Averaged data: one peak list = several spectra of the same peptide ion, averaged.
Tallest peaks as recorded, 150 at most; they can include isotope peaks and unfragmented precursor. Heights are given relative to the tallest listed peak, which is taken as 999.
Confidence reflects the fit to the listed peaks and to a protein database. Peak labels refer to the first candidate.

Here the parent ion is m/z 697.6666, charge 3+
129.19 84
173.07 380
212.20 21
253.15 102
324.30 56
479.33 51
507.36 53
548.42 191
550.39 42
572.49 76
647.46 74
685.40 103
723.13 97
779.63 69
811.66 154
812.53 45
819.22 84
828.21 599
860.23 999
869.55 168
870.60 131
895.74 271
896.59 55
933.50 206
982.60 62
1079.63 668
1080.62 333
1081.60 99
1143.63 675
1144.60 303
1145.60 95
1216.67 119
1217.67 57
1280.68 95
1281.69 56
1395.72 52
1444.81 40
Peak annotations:
- 173.07: b2+
- 572.49: y9++
- 685.40: y5+
- 811.66: y13++
- 860.23: y14++
- 895.74: y15++
- 933.50: y7+
- 1143.63: y9+
- 1144.60: y9+ isotope
- 1280.68: y10+
- 1281.69: y10+ isotope
- 1395.72: y11+
Top candidate: DGEAPILDHPITFAEM[+15.9949]YR, very likely
Mods: oxidation on M16
Elemental formula: C93H139N23O30S
Share of listed intensity explained: 50%
Backbone bonds with an ion: 9 of 17
Order not fixed by the main ion series: D1-G2, P10-I11, T12-F13, A14-R18

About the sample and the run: The material is from Zea mays. MS/MS fragmentation: HCD. Low-resolution MS/MS; allow 0.5 m/z on fragment masses.